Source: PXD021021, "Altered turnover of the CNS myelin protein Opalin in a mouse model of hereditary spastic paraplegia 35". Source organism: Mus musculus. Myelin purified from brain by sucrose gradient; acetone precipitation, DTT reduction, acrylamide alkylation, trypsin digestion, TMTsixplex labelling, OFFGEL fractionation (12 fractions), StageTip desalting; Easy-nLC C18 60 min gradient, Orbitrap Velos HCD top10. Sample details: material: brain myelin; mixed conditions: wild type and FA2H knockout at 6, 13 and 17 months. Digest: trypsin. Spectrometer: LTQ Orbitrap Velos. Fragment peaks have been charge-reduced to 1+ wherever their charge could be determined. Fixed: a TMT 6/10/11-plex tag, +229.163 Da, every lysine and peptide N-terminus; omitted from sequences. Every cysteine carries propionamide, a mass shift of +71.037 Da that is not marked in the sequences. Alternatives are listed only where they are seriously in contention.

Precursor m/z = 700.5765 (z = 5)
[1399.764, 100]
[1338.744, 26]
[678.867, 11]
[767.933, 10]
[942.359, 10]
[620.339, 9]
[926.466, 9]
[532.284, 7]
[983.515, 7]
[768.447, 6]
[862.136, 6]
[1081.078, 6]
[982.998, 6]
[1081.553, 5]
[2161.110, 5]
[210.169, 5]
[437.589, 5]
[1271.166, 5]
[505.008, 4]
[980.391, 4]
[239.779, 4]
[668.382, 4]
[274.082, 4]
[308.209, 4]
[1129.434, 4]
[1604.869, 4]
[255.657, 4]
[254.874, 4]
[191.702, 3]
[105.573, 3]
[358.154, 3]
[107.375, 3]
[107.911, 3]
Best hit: VHKEDDGVPVICQVEHPAVTGNLQTQR (weak, 60%)
Interpreted peaks:
532.28: y4
620.34: b7²⁺
767.93: b10²⁺
926.47: y16²⁺
983.00: y17²⁺
1081.08: y19²⁺
1338.74: b8
2161.11: y19